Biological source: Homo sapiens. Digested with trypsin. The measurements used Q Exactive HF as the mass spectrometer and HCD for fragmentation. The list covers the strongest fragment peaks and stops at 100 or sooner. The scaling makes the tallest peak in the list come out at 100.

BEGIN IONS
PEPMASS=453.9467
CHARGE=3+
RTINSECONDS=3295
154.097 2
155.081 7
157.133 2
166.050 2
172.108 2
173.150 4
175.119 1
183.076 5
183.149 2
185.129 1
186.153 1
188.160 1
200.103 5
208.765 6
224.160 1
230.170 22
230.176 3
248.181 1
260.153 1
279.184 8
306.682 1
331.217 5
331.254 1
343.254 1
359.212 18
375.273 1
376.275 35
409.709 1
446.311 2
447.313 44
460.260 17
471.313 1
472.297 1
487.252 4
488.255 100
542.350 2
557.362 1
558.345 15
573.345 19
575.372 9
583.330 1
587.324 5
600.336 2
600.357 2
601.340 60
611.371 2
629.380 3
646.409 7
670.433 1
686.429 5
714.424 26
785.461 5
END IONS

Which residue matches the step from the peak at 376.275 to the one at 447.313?
The residue matching the gap of 71.038 is alanine (A), residue mass 71.037.

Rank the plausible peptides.
(tmt)-EEILAQAK(tmt), confident, 99%

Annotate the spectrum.
* 376.275 = y1
* 447.313 = y2
* 224.160 = y2++
* 575.372 = y3
* 646.409 = y4
* 359.212 = b1
* 488.255 = b2
* 601.340 = b3
* 714.424 = b4
* 785.461 = b5
* 557.362 = y3-H2O
* 558.345 = y3-NH3
* 629.380 = y4-NH3
* 583.330 = b3-H2O
* 331.217 = a1
* 460.260 = a2
* 573.345 = a3
* 686.429 = a4
* 157.133 = internal-LA-CO
* 172.108 = internal-AQ-CO
* 185.129 = internal-LA
* 200.103 = internal-AQ
* 230.170 = tag ion

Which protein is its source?
Myosin-9 (MYH9, P35579), residues 1662 to 1669.

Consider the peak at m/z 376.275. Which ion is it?
m/z: 376.275 | Ion: y1 | Description: the last residue (K), charge 1+